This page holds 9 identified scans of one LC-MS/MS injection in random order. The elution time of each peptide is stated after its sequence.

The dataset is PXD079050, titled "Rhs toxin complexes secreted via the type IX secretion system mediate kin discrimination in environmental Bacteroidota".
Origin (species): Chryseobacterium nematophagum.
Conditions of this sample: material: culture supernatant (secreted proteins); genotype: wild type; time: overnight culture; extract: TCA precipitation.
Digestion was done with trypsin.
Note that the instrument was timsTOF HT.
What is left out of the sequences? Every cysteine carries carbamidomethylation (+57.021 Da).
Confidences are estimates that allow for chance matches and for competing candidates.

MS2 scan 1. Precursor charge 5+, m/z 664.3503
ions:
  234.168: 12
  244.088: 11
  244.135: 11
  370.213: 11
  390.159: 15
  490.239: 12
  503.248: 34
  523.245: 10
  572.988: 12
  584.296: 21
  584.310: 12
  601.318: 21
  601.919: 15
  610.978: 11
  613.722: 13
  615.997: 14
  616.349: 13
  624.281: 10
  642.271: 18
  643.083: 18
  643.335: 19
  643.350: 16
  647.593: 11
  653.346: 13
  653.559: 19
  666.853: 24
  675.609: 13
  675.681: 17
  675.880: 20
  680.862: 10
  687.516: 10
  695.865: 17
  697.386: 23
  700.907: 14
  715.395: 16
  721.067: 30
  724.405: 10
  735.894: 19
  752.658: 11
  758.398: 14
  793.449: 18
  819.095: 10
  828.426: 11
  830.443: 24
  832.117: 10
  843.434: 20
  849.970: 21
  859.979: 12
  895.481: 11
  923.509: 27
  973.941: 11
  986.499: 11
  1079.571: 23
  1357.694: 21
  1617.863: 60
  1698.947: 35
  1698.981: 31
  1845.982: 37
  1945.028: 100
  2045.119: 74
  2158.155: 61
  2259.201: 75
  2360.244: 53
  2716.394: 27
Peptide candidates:
  SSSQIVLNETTNVVEVFIDKKPMPCPTRK (confident, 99%)
Fragment ions: 390.159 is b4; 503.248 is b5; 572.988 is y14+++; 584.310 is b6-H2O; 615.997 is y15+++; 643.335 is y5-H2O; 697.386 is b7-H2O; 715.395 is b7; 735.894 is y12++; 758.398 is y6; 830.443 is y21+++; 849.970 is y14-H2O++; 986.499 is y8; 1079.571 is y18++; 1357.694 is y11; 1617.863 is y13; 1698.947 is y14-H2O; 1845.982 is y15; 1945.028 is y16; 2158.155 is y18; 2259.201 is y19; 2360.244 is y20; 2716.394 is y23
tR = 50.4 min

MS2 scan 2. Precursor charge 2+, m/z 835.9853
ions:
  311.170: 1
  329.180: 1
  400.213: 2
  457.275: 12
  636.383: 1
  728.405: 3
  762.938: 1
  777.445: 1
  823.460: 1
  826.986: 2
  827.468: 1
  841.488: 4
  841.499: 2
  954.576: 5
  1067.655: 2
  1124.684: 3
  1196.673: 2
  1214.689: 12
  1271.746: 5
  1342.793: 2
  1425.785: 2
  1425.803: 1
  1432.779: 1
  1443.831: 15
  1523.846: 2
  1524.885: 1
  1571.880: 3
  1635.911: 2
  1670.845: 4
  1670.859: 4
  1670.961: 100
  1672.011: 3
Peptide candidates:
  VQTAFGIILRDPNVK (confident, 99%)
Fragment ions: 311.170 is b3-H2O; 329.180 is b3; 400.213 is b4; 457.275 is y4; 636.383 is y11++; 728.405 is y6; 762.938 is b14++; 777.445 is y14-H2O++; 826.986 is precursor-H2O++; 827.468 is precursor-NH3++; 841.488 is y7; 954.576 is y8; 1067.655 is y9; 1124.684 is y10; 1196.673 is b11-H2O; 1214.689 is b11; 1271.746 is y11; 1342.793 is y12; 1425.785 is b13; 1425.803 is y13-H2O; 1443.831 is y13; 1571.880 is y14; 1670.961 is precursor
tR = 45.4 min

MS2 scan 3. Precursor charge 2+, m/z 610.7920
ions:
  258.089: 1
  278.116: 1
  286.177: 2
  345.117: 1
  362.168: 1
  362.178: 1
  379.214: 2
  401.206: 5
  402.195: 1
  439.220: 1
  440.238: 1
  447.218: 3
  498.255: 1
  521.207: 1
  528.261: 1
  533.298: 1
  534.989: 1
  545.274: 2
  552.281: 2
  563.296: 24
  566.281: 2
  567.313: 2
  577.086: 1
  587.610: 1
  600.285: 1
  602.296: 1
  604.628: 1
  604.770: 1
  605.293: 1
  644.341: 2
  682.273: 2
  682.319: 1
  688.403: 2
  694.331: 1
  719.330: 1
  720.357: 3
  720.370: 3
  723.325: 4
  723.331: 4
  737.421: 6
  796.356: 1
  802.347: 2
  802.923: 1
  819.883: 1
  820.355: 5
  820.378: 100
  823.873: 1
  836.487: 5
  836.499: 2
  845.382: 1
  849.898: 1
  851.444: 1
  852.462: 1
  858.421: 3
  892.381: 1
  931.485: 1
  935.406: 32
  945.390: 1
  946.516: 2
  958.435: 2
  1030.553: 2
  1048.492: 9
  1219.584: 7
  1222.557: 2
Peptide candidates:
  TAIDPCPSGFR (confident, 99%)
Fragment ions: 286.177 is b3; 362.168 is y6++; 362.178 is y3-NH3; 379.214 is y3; 401.206 is b4; 498.255 is b5; 563.296 is y5; 723.325 is y6; 820.378 is y7; 935.406 is y8; 1048.492 is y9
tR = 31.3 min

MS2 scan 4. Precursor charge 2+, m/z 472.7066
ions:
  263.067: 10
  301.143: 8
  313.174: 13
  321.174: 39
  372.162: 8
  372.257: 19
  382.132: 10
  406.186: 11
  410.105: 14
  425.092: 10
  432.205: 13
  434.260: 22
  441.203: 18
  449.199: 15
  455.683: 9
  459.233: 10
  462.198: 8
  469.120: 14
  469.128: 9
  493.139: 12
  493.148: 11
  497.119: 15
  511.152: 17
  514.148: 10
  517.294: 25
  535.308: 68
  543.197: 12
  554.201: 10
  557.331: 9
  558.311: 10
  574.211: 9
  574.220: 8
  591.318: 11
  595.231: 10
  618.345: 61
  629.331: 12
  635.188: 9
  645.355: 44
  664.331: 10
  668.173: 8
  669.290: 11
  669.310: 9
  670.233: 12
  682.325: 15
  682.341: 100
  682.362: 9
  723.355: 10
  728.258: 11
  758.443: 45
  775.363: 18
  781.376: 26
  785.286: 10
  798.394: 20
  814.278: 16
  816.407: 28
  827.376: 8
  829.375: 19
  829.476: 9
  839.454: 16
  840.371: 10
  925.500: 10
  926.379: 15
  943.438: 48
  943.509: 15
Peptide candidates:
  DM[Oxidation]M[Oxidation]TISSK (confident, 99%)
Fragment ions: 263.067 is b2; 321.174 is y3; 406.186 is y7-H2O++; 410.105 is b3; 434.260 is y4; 493.139 is b4-H2O; 511.152 is b4; 517.294 is y5-H2O; 535.308 is y5; 618.345 is y6-CH4SO; 664.331 is y6-H2O; 682.341 is y6; 829.375 is y7
tR = 17.2 min

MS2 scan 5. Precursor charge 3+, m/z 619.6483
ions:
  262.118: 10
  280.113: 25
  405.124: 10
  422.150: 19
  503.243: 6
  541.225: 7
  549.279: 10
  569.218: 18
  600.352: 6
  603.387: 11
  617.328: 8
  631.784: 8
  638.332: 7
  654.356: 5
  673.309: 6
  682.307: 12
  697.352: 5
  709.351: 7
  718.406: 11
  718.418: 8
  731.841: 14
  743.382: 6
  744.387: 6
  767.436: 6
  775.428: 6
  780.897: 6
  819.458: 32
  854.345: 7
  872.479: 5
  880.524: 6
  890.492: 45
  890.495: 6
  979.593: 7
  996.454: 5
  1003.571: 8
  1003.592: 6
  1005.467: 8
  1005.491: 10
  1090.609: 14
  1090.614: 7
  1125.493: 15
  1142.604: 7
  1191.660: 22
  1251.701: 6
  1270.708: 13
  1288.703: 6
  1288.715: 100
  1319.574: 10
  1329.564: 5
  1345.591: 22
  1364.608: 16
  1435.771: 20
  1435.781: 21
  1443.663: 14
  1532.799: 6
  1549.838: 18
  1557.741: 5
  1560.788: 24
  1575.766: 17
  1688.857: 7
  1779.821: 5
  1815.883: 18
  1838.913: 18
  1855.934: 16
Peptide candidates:
  CFNFPTSIATDKNITK (confident, 99%)
Fragment ions: 262.118 is internal-FN; 280.113 is a2; 405.124 is b3-NH3; 422.150 is b3; 541.225 is a4; 569.218 is b4; 603.387 is y5; 718.406 is y6; 819.458 is y7; 854.345 is b7; 872.479 is y8-H2O; 890.495 is y8; 1003.571 is y9; 1090.609 is y10; 1191.660 is y11; 1270.708 is y12-H2O; 1288.715 is y12; 1435.781 is y13; 1532.799 is y14-NH3; 1549.838 is y14
tR = 41.0 min

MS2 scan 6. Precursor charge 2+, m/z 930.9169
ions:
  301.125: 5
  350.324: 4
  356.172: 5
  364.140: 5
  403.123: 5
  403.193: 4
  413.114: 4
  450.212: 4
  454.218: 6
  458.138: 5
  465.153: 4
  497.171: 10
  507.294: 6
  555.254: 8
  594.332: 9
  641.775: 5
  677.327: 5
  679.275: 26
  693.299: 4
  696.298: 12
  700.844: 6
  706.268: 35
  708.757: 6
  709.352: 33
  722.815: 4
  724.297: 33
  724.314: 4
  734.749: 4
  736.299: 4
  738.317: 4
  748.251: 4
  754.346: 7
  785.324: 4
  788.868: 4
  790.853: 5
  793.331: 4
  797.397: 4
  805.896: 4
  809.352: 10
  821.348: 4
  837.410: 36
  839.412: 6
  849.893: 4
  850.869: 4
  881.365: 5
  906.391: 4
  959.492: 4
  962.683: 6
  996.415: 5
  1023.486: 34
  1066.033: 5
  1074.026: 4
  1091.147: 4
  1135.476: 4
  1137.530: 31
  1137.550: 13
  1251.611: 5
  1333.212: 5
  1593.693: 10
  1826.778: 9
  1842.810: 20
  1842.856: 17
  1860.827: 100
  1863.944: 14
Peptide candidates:
  YSMDNINWQDSNVFK (confident, 99%)
Fragment ions: 497.171 is b4; 507.294 is y4; 594.332 is y5; 696.298 is a6; 709.352 is y6; 724.297 is b6; 837.410 is y7; 1023.486 is y8; 1137.530 is y9; 1593.693 is y13-NH3; 1860.827 is precursor
tR = 46.4 min

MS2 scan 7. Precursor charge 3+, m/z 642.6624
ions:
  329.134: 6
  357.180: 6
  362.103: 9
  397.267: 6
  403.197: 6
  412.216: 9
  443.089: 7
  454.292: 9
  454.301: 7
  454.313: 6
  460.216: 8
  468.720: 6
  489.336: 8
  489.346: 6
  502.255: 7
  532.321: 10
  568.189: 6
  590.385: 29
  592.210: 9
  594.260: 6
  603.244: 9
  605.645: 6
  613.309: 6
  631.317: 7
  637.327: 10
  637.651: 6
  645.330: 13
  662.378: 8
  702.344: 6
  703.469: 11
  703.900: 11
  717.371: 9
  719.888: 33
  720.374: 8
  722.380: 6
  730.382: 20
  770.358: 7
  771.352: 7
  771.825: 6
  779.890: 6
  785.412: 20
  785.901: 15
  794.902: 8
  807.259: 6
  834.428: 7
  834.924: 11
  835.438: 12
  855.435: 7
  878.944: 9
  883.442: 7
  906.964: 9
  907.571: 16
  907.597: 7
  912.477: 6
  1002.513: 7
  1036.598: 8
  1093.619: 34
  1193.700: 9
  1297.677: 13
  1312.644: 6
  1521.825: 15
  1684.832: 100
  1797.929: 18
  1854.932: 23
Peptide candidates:
  AGIDMDMVGEGFLTTLKK (confident, 99%)
Fragment ions: 357.180 is b4; 362.103 is internal-DMD; 454.292 is y8++; 489.336 is y4; 590.385 is y5; 603.244 is b6; 662.378 is y12++; 703.469 is y6; 719.888 is y13++; 785.412 is y14++; 907.571 is y8; 1036.598 is y9; 1093.619 is y10; 1684.832 is y15; 1797.929 is y16; 1854.932 is y17
tR = 55.1 min

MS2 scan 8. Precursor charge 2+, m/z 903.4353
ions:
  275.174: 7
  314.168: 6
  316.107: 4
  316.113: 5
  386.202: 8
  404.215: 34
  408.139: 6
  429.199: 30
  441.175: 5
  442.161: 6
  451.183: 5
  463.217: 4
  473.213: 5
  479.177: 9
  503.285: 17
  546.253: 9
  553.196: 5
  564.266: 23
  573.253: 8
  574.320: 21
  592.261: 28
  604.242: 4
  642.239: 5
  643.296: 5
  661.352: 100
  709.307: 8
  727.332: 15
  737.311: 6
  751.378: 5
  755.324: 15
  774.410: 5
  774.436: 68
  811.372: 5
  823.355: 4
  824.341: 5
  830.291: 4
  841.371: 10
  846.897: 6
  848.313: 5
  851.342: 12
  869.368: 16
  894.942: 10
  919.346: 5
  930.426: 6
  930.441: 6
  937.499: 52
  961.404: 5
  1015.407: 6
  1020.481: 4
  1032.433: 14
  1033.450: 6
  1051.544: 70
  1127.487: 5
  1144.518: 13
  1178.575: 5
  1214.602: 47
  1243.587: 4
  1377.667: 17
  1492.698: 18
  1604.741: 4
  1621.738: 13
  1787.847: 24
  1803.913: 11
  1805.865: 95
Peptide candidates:
  LAEDYYNYISAVEAGK (confident, 99%)
Fragment ions: 275.174 is y3; 314.168 is b3; 316.113 is internal-AED; 386.202 is y4-H2O; 404.215 is y4; 408.139 is internal-EDY; 429.199 is b4; 441.175 is internal-YYN; 442.161 is internal-DYY; 479.177 is internal-AEDY; 503.285 is y5; 564.266 is a5; 574.320 is y6; 592.261 is b5; 604.242 is internal-YYNY; 661.352 is y7; 727.332 is a6; 737.311 is b6-H2O; 755.324 is b6; 774.436 is y8; 811.372 is y14++; 841.371 is a7; 846.897 is y15++; 869.368 is b7; 937.499 is y9; 1015.407 is b8-NH3; 1032.433 is b8; 1051.544 is y10; 1214.602 is y11; 1377.667 is y12; 1492.698 is y13; 1621.738 is y14; 1805.865 is precursor
tR = 46.4 min

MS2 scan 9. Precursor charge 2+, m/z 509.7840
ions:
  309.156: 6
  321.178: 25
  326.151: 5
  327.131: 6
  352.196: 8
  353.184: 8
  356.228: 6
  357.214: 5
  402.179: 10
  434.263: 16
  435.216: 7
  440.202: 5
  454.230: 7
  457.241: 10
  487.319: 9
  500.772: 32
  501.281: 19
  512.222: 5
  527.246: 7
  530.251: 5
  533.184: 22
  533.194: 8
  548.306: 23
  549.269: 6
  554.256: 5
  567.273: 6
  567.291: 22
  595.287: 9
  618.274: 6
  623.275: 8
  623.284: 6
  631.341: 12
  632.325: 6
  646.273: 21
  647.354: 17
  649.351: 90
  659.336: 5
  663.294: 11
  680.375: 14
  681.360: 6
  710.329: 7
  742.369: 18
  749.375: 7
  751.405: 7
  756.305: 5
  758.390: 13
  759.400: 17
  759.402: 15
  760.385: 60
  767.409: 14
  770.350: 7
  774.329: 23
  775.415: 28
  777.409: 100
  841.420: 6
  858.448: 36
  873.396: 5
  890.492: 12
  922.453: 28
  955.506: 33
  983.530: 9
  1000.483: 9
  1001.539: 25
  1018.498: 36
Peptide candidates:
  QIQTNLSSK (confident, 99%)
Fragment ions: 321.178 is y3; 352.196 is b3-H2O; 353.184 is b3-NH3; 434.263 is y4; 454.230 is b4-NH3; 457.241 is internal-IQTN; 500.772 is precursor-H2O++; 548.306 is y5; 567.291 is b5-H2O; 631.341 is y6-H2O; 632.325 is y6-NH3; 649.351 is y6; 680.375 is b6-H2O; 681.360 is b6-NH3; 759.400 is y7-H2O; 760.385 is y7-NH3; 767.409 is b7-H2O; 777.409 is y7; 890.492 is y8
tR = 21.1 min